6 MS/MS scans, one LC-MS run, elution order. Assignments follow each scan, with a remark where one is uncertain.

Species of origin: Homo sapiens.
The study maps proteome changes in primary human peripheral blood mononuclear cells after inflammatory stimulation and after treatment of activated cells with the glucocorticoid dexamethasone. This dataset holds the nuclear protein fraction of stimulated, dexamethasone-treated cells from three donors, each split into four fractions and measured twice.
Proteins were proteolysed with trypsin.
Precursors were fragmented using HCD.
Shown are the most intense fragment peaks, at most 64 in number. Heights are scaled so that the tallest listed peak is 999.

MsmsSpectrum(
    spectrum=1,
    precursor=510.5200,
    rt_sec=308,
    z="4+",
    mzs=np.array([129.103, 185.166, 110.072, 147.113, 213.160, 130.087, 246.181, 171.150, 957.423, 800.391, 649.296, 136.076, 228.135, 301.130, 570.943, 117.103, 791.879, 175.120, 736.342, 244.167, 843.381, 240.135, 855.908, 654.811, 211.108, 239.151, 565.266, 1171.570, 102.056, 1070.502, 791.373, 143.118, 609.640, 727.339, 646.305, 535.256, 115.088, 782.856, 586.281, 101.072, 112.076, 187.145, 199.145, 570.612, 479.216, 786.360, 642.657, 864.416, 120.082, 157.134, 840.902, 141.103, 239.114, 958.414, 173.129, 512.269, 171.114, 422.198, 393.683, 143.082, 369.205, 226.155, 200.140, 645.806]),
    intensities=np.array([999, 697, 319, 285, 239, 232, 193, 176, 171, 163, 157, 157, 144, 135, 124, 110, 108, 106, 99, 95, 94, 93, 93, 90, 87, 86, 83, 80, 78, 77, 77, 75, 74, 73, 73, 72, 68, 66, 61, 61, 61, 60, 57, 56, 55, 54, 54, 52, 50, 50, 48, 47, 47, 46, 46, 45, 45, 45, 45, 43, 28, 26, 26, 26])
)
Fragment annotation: 129.10 y1-H2O+ | 185.17 a2+ | 110.07 immonium H | 147.11 y1+ | 213.16 b2+ | 130.09 y1-NH3+ | 246.18 y2+ | 171.15 VV-CO internal | 957.42 y8+ | 800.39 y13++ | 649.30 y5+ | 136.08 immonium Y | 228.14 VQ internal | 301.13 YH internal | 791.88 y13-NH3++ | 736.34 y12++ | 843.38 y7+ | 855.91 y14-NH3++ | 654.81 y11++ | 102.06 immonium E | 1070.50 y9+ | 609.64 y15+++ | 727.34 y12-H2O++ | 646.31 y11-NH3++ | 535.26 y4+ | 586.28 y10++ | 101.07 immonium Q | 199.15 VV internal | 479.22 y8++ | 786.36 y6+ | 642.66 y16+++ | 864.42 y14++ | 239.11 HT internal | 422.20 y7++ | 393.68 y6++ | 200.14 VQ-CO internal | 645.81 y11-H2O++
Best match: IVVQKYHTINGHNC(+57.02)EVK
Conf.: 0.99
Not ruled out: -
Mods: carbamidomethylation on C14; Chemical formula: C89H143N27O26S; Precursor mass error: +4.4 ppm; Explained intensity: 76%

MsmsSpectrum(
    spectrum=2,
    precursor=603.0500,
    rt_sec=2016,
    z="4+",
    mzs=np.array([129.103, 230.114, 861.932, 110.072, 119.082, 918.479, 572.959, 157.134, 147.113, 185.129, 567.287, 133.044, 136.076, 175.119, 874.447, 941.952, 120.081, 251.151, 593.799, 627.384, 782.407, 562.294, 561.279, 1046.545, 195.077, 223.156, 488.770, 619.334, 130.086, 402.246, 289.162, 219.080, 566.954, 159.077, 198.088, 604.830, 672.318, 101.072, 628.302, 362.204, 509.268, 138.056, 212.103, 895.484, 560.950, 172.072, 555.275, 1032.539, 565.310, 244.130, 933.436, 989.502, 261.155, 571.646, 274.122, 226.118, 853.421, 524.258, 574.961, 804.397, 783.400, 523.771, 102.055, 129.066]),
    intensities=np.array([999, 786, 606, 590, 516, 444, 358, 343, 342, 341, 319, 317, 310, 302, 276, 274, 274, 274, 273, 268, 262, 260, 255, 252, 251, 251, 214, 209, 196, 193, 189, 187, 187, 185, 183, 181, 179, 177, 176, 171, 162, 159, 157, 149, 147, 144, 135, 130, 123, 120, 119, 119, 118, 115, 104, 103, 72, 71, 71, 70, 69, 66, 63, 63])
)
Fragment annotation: 129.10 y1-H2O+ | 230.11 b2+ | 861.93 y15++ | 110.07 immonium H | 147.11 y1+ | 133.04 immonium C(cam) | 136.08 immonium Y | 941.95 y16++ | 782.41 y7+ | 619.33 y6+ | 130.09 y1-NH3+ | 101.07 immonium Q | 628.30 y16+++ | 362.20 y4+ | 212.10 b2-H2O+ | 895.48 y8+ | 1032.54 y9+ | 933.44 y16-NH3++ | 989.50 y17-H2O++ | 853.42 y15-NH3++ | 574.96 y15+++ | 804.40 y14-H2O++ | 102.06 immonium E
Best match: TQIAIC(+57.02)PNNHEVHIYEKSGAK
Conf.: 0.90
Not ruled out: -
Mods: carbamidomethylation on C6; Chemical formula: C104H165N31O33S; Precursor mass error: -8.2 ppm; Explained intensity: 42%

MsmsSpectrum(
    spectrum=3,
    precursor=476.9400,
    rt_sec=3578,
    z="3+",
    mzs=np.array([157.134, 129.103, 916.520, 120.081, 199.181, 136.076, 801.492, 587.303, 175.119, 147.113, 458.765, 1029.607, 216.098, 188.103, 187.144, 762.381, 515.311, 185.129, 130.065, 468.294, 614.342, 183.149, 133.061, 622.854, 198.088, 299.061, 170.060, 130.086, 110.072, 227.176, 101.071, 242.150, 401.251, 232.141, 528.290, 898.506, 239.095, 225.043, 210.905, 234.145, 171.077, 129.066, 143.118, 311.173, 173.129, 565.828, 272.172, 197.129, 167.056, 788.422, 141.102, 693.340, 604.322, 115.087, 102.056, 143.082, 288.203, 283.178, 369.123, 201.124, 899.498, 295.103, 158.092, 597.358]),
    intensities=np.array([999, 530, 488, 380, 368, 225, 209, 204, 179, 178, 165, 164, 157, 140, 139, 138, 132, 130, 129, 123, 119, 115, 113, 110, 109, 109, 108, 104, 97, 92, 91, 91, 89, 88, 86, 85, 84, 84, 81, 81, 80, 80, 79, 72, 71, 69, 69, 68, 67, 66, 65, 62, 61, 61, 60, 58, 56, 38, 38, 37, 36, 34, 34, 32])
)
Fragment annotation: 157.13 a2+ | 129.10 y1-H2O+ | 916.52 y8+ | 801.49 y7+ | 147.11 y1+ | 458.77 y8++ | 1029.61 y9+ | 515.31 y9++ | 185.13 b2+ | 614.34 y11-NH3++ | 622.85 y11++ | 130.09 y1-NH3+ | 101.07 immonium Q | 401.25 y7++ | 898.51 y8-H2O+ | 234.15 y2+ | 565.83 y10++ | 899.50 y8-NH3+
Best match: AINTLN(+0.98)GLRLQSK
Conf.: 0.90
Not ruled out: -
Mods: deamidation on N6; Chemical formula: C61H109N19O20; Precursor mass error: -8.0 ppm; Explained intensity: 44%

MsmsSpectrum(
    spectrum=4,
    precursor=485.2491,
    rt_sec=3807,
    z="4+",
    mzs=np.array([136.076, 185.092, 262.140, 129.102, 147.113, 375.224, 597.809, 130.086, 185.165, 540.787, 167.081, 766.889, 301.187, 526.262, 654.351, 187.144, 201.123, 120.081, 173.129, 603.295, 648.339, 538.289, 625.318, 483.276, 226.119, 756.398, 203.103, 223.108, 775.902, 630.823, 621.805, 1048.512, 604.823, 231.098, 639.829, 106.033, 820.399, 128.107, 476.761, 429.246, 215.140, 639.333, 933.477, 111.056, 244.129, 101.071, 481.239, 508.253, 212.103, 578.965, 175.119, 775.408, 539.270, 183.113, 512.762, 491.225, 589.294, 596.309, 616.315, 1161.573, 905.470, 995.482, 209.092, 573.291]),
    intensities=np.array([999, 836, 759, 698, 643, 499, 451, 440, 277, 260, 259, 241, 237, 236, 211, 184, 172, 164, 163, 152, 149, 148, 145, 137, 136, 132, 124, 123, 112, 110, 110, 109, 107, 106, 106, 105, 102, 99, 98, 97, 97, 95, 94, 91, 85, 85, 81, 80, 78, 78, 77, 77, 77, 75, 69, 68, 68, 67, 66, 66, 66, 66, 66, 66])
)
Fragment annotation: 136.08 immonium Y | 262.14 y2+ | 129.10 a1+ | 147.11 y1+ | 375.22 y3+ | 597.81 y10++ | 130.09 y1-NH3+ | 540.79 y9++ | 766.89 y13-NH3++ | 654.35 y11++ | 538.29 y4+ | 625.32 y5+ | 483.28 y8++ | 244.13 y2-H2O+ | 101.07 immonium Q | 775.41 y13++ | 589.29 y10-NH3++
Best match: (+43.01)-LTMQNLNDRLASYLDK
Conf.: 0.70
Not ruled out: (+43.01)-ITMQNLNDRLASYLDK, 0.25

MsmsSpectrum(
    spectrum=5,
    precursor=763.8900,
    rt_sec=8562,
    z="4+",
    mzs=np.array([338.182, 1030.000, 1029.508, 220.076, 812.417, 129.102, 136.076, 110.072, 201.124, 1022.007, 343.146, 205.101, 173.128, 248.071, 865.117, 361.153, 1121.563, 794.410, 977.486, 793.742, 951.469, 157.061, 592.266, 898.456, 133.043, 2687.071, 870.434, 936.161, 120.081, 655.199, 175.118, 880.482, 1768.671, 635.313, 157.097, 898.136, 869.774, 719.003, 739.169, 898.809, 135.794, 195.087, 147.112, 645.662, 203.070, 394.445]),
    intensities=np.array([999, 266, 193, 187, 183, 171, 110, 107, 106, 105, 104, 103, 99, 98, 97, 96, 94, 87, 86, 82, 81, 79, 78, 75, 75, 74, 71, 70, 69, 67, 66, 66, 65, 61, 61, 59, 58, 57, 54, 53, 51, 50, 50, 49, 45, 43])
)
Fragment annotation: 338.18 y2+ | 220.08 a2+ | 812.42 y13++ | 136.08 immonium Y | 110.07 immonium H | 201.12 SL internal | 343.15 b3-H2O+ | 173.13 SL-CO internal | 248.07 b2+ | 361.15 b3+ | 1121.56 y19++ | 793.74 y20+++ | 951.47 y15++ | 133.04 a1+ | 120.08 immonium F | 175.12 y1+ | 195.09 HG internal
Best match: C(+57.02)SLVNVHGAVLYDKFIRPEGEITDYR isolated at M+1
Conf.: 0.90
Not ruled out: -
Mods: carbamidomethylation on C1; Chemical formula: C136H211N37O41S; Explained intensity: 52%

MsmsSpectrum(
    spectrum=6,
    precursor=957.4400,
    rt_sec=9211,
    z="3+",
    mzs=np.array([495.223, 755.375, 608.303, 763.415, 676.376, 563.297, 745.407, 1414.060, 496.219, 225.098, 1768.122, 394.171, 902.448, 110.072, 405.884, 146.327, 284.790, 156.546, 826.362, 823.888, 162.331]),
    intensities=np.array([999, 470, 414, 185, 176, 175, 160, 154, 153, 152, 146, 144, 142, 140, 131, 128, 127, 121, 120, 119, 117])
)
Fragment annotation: 495.22 y4+ | 755.38 y6+ | 608.30 y5+ | 763.42 b8+ | 676.38 b7+ | 563.30 b6+ | 745.41 b8-H2O+ | 225.10 b2+ | 394.17 y3+ | 902.45 y7+ | 110.07 immonium H
Best match: HSAPGLLSMANSGPSTNGC(+57.02)QFFITC(+57.02)SK isolated at M+1
Conf.: 0.70
Not ruled out: HSAPGLLSMANSGPSTN(+0.98)GC(+57.02)QFFITC(+57.02)SK, 0.15; other, 0.15